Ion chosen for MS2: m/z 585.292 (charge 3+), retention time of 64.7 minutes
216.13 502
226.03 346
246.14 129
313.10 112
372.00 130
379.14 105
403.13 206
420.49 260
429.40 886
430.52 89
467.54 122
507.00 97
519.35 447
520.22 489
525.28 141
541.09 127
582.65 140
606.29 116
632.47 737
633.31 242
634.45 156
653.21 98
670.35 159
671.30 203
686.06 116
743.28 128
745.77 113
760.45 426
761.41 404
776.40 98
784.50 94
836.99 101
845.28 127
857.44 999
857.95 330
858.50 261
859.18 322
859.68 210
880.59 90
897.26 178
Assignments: b2+ (216.13), y2+ (246.14), b3+ (379.14), y7++ (429.40), y4+ (519.35), y5+ (632.47), y5+ M+1 (633.31), b5+ (670.35), y6+ (760.45), b6+ (784.50), y7+ (857.44), b7+ (897.26)
Best hit: SQYQYNLPQISWAR
Est. probability: 99%
Elemental formula: C80H116N22O23 | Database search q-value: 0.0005 | Protein's organism: Arabidopsis thaliana | Precursor neutral mass: 1752.854 Da

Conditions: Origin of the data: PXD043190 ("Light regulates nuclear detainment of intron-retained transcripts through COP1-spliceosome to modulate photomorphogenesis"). organism=Arabidopsis thaliana. The sample: genotype: DCS6 overexpression (YFP tag); treatment: immunoprecipitation bait DCS6 (YFP tag). Cleavage enzyme: trypsin. Run on Orbitrap Fusion, fragmented with HCD. MS2 resolution: low (0.5 m/z tolerance).